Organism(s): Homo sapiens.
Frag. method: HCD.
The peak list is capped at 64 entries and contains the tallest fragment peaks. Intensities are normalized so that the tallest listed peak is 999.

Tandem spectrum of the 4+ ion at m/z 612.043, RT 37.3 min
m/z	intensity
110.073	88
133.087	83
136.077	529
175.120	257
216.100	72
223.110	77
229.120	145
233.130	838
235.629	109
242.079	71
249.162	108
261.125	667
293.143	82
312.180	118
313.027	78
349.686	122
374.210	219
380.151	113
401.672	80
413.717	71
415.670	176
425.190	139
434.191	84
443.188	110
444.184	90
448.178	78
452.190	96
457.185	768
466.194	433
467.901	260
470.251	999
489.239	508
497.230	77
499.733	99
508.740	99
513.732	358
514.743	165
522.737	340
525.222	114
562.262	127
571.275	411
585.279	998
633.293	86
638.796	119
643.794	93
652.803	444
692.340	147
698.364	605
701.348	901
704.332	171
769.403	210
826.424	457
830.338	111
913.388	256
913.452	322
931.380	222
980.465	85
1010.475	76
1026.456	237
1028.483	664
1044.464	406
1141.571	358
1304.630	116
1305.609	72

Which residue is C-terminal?
R (arginine).

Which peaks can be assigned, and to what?
110.073: imm H
136.077: imm Y
175.120: y1
216.100: internal SGA
223.110: a2
229.120: internal LD
233.130: internal PY-CO
235.629: y4^2+
261.125: internal PY
293.143: y5^2+
312.180: y2
349.686: y6^2+
374.210: internal LPY
380.151: b6^2+
413.717: y8^2+
415.670: b7^2+
457.185: b8-H2O^2+
466.194: b8^2+
467.901: y13^3+
470.251: y4
489.239: internal PYLD
497.230: a4
513.732: b9-H2O^2+
514.743: y10^2+
522.737: b9^2+
525.222: b4
562.262: b10-H2O^2+
571.275: y21^4+
585.279: y5
633.293: internal PYLDSG
643.794: b11-H2O^2+
692.340: y13-H2O^2+
698.364: y6
701.348: y13^2+
769.403: y7
826.424: y8
830.338: b7
913.452: y9
931.380: b8
980.465: b9-CH4SO
1010.475: y10-H2O
1026.456: b9-H2O
1028.483: y10
1044.464: b9
1141.571: y11
1304.630: y12

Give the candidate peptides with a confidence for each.
YSHHSM(ox)ATLPYLDSGALDGTHR
Match confidence: 0.99
Not ruled out: -